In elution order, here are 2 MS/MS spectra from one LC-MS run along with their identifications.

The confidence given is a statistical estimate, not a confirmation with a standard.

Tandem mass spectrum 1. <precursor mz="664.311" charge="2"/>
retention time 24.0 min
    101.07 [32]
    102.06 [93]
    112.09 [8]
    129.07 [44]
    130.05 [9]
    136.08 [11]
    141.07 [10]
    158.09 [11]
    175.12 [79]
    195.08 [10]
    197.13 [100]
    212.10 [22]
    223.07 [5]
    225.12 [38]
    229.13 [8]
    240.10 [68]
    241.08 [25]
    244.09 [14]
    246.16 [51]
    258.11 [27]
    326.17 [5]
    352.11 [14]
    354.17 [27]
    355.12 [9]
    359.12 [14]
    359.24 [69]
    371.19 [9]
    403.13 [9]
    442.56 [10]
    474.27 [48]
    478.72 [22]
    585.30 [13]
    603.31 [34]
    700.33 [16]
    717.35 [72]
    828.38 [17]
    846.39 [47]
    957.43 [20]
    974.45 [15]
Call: [-17.0265]-QLEQENEDLAR 99%
PTMs: cyclisation to pyroglutamate on the N-terminus
Order not shown by the fragments: Q1-L2
Matched peaks: 197.13 is a2 | 102.06 is E immonium | 175.12 is y1 | 717.35 is y6 | 359.24 is y3 | 240.10 is internal-EQ-H2O | 246.16 is y2 | 474.27 is y4 | 846.39 is y7 | 225.12 is b2 | 603.31 is y5 | 101.07 is Q immonium | 258.11 is internal-EQ | 354.17 is b3 | 478.72 is y8-H2O^2 | 957.43 is y8-NH3 | 828.38 is y7-H2O | 700.33 is y6-NH3 | 974.45 is y8 | 244.09 is internal-EN | 359.12 is internal-NED | 585.30 is y5-H2O | 158.09 is y1-NH3 | 371.19 is internal-LEQ | 112.09 is R-NH3 immonium | 229.13 is y2-NH3 | 326.17 is a3

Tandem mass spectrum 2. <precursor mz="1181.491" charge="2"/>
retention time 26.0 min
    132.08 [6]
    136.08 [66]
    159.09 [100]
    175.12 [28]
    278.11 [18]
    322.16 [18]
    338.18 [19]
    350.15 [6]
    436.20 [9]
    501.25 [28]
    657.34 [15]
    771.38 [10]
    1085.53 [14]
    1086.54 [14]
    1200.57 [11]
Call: GGYWYNC[+57.0215]C[+57.0215]TDSNLNGVYYR 90%
PTMs: carbamidomethylation on C7 and carbamidomethylation on C8
Source protein: Angiopoietin-related protein 7 (Angptl7, Q8R1Q3)
Location: 282-300
Order not shown by the fragments: G1-Y3, W4-T9, S11-L13, G15-V16
Matched peaks: 159.09 is W immonium | 136.08 is Y immonium | 501.25 is y3 | 175.12 is y1 | 338.18 is y2 | 322.16 is internal-YW-CO | 278.11 is b3 | 657.34 is y5 | 1086.54 is y9 13C | 1085.53 is y9 | 1200.57 is y10 | 771.38 is y6 | 350.15 is internal-YW

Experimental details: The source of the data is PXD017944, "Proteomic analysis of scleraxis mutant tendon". Biological source: Mus musculus. The sample: material: plantaris tendon; genotype: wild type; treatment: mechanical overload; time: 14 days overload; extract: 4 M guanidine-HCl soluble fraction. Proteins were cut into peptides with trypsin. Instrument: Q Exactive.